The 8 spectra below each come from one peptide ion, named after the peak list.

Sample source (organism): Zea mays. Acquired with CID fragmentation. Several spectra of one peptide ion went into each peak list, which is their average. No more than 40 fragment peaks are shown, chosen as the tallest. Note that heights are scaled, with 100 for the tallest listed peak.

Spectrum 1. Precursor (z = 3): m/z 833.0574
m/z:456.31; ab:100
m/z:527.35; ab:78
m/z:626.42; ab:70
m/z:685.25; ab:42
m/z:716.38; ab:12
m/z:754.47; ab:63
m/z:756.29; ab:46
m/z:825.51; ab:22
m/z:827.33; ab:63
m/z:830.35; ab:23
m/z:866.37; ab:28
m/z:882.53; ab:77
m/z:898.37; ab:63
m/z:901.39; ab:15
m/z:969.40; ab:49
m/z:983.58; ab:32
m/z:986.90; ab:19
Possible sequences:
* PAEEEEAAAAGEDEDTGAQVAPIVK [confident, 99%]
Bond coverage: 12 of 24
Identified fragments: {"456.31": "y4", "527.35": "y5", "626.42": "y6", "685.25": "b6", "754.47": "y7", "756.29": "b7", "825.51": "y8", "827.33": "b8", "882.53": "y9", "898.37": "b9", "969.40": "b10", "983.58": "y10"}

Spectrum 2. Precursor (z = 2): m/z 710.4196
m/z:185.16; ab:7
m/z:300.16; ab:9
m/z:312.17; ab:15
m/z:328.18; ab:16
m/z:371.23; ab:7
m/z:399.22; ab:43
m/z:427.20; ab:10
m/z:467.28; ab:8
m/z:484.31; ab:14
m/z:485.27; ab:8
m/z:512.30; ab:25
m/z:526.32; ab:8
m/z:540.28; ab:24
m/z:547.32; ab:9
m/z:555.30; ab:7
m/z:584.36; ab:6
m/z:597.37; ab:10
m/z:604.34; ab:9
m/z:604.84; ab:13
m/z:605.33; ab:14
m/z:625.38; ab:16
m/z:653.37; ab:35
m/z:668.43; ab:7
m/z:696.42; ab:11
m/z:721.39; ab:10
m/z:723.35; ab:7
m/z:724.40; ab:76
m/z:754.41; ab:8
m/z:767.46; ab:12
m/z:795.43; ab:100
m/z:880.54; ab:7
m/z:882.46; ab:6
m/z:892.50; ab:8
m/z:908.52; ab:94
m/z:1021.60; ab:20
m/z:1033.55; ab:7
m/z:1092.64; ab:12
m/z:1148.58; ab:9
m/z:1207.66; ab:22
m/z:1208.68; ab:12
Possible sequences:
* LVDALLAALLDHR [confident, 99%]
Bond coverage: 10 of 12
Identified fragments: {"185.16": "a2", "300.16": "internal DAL", "312.17": "y2", "328.18": "b3", "371.23": "a4", "399.22": "b4", "427.20": "y3", "484.31": "a5", "512.30": "b5", "540.28": "y4", "604.34": "y11²⁺", "604.84": "y11²⁺ 13C", "625.38": "b6", "653.37": "y5", "668.43": "a7", "696.42": "b7", "724.40": "y6", "767.46": "b8", "795.43": "y7", "880.54": "b9", "908.52": "y8", "1021.60": "y9", "1092.64": "y10", "1207.66": "y11", "1208.68": "y11 13C"}

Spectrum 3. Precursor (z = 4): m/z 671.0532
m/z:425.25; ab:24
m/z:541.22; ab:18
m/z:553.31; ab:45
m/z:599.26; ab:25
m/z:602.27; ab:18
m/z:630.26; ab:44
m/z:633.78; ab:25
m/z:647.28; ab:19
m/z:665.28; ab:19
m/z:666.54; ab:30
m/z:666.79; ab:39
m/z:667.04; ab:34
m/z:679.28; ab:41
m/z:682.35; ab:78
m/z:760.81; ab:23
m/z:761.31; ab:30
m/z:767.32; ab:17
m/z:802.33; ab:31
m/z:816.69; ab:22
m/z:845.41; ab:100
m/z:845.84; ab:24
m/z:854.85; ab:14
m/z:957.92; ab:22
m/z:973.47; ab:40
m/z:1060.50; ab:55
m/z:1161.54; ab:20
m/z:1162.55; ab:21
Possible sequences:
* PHNSGHHTIESC[+57.0215]YTSQYEQHIR [confident, 99%]
Bond coverage: 11 of 21
Identified fragments: {"425.25": "y3", "541.22": "b14³⁺", "553.31": "y4", "599.26": "b11²⁺", "602.27": "a6", "630.26": "b6", "666.54": "prec-H2O⁴⁺", "666.79": "prec-NH3⁴⁺", "667.04": "prec-NH3⁴⁺ 13C", "679.28": "b12²⁺", "682.35": "y5", "760.81": "b13²⁺", "761.31": "b13²⁺ 13C", "767.32": "b7", "802.33": "b14-H2O²⁺", "845.41": "y6", "845.84": "b15-H2O²⁺", "854.85": "b15²⁺", "957.92": "y15²⁺", "973.47": "y7", "1060.50": "y8", "1161.54": "y9", "1162.55": "y9 13C"}

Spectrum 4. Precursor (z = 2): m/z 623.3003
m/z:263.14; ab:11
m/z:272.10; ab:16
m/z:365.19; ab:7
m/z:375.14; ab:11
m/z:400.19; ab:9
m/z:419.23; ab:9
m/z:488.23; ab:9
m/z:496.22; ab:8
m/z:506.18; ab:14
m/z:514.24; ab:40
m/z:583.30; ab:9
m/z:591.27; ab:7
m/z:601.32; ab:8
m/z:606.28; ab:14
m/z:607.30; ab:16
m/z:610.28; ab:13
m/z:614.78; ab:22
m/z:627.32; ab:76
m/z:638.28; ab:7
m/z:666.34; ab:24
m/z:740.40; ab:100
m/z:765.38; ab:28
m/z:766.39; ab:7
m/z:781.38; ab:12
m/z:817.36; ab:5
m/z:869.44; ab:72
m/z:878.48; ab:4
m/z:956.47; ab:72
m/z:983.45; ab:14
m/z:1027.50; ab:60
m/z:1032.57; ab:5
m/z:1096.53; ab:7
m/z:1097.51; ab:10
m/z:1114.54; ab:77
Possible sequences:
* MSASELLNHPF [confident, 99%]
Bond coverage: 9 of 10
Identified fragments: {"263.14": "y2", "272.10": "b3-H2O", "365.19": "internal LNH", "375.14": "internal SASE", "400.19": "y3", "496.22": "y4-H2O", "506.18": "b5", "514.24": "y4", "610.28": "y5-NH3", "614.78": "prec-NH3²⁺", "627.32": "y5", "740.40": "y6", "869.44": "y7", "956.47": "y8", "983.45": "b9", "1027.50": "y9", "1096.53": "y10-H2O", "1097.51": "y10-NH3", "1114.54": "y10"}

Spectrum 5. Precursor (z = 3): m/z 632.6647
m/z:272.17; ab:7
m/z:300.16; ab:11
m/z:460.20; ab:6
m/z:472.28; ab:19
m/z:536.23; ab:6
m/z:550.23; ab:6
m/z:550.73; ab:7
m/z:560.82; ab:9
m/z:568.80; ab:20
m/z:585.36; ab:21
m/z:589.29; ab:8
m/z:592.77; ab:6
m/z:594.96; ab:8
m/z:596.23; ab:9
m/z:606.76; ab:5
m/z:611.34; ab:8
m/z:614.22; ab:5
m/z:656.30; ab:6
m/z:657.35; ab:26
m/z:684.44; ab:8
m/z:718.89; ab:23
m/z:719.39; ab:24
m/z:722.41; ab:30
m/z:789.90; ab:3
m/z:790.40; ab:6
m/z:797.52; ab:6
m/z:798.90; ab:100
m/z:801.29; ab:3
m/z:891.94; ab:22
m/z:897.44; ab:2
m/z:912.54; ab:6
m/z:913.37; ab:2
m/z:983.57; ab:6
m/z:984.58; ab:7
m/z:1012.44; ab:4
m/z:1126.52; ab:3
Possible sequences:
* LWC[+57.0215]SQTHADLVLPSLR [confident, 99%]
Bond coverage: 11 of 15
Identified fragments: {"272.17": "a2", "300.16": "b2", "460.20": "b3", "472.28": "y4", "550.23": "b9²⁺", "550.73": "b9²⁺ 13C", "560.82": "y10²⁺", "585.36": "y5", "594.96": "y15³⁺", "606.76": "b10²⁺", "611.34": "y11²⁺", "656.30": "b11²⁺", "684.44": "y6", "718.89": "y13²⁺", "719.39": "y13²⁺ 13C", "789.90": "y14-H2O²⁺", "790.40": "y14-NH3²⁺", "797.52": "y7", "798.90": "y14²⁺", "891.94": "y15²⁺", "912.54": "y8", "913.37": "b7", "983.57": "y9", "984.58": "y9 13C"}

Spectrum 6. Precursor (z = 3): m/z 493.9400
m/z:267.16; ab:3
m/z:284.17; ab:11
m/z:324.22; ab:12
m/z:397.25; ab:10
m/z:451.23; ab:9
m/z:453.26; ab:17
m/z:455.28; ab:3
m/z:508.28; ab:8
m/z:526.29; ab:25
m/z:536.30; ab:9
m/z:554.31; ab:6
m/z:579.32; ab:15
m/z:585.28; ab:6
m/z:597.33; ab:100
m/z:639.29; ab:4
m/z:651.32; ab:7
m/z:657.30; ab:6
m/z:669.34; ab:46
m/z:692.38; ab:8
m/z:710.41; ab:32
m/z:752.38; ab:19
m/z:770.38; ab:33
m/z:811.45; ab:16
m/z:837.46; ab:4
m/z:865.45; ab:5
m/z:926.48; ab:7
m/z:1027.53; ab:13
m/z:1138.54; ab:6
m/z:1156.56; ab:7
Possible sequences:
* PLIETDTLAEIHK [confident, 99%]
Bond coverage: 9 of 12
Identified fragments: {"284.17": "y2", "324.22": "b3", "397.25": "y3", "451.23": "internal AEIH", "453.26": "b4", "508.28": "y4-H2O", "526.29": "y4", "536.30": "b5-H2O", "554.31": "b5", "579.32": "y5-H2O", "597.33": "y5", "651.32": "b6-H2O", "669.34": "b6", "710.41": "y6", "752.38": "b7-H2O", "770.38": "b7", "811.45": "y7", "865.45": "b8-H2O", "926.48": "y8", "1027.53": "y9", "1156.56": "y10"}

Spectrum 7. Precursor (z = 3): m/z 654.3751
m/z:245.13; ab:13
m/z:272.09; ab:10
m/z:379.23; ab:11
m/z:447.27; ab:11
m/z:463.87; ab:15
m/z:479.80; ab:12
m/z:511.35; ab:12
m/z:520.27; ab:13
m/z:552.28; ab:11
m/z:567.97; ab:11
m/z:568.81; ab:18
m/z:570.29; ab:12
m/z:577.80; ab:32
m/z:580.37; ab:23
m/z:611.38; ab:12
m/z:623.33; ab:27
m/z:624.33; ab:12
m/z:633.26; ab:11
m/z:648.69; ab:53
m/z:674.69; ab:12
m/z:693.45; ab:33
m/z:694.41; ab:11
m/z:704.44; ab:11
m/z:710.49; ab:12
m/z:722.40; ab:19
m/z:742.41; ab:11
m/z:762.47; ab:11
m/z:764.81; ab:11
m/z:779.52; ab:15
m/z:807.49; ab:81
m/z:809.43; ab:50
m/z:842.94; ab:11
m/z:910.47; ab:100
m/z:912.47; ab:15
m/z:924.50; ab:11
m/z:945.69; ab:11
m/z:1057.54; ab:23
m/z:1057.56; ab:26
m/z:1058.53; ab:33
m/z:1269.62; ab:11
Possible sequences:
* LKAPVALNPFTSVFDTLK [confident, 99%]
Bond coverage: 9 of 17
Identified fragments: {"245.13": "internal PF", "520.27": "y9-H2O²⁺", "568.81": "y10-H2O²⁺", "577.80": "y10²⁺", "580.37": "b6", "623.33": "y5", "624.33": "y5 13C", "648.69": "prec-NH3³⁺", "693.45": "b7", "722.40": "y6", "807.49": "b8", "809.43": "y7", "842.94": "b16-NH3²⁺", "910.47": "y8", "924.50": "y17²⁺", "1057.56": "y9"}

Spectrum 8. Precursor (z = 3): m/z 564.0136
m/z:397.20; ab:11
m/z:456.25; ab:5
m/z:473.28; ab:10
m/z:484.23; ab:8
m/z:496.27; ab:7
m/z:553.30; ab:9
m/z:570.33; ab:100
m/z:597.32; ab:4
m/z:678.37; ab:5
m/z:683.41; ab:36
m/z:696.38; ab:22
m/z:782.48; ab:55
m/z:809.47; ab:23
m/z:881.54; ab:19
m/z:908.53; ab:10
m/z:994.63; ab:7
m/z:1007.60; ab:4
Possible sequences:
* LLVSPGEIVVIPQGLR [probable, 90%]
Bond coverage: 6 of 15
Identified fragments: {"397.20": "internal PGEI", "456.25": "y4-NH3", "473.28": "y4", "496.27": "internal PGEIV", "553.30": "y5-NH3", "570.33": "y5", "678.37": "b7-H2O", "683.41": "y6", "696.38": "b7", "782.48": "y7", "809.47": "b8", "881.54": "y8", "908.53": "b9", "994.63": "y9", "1007.60": "b10"}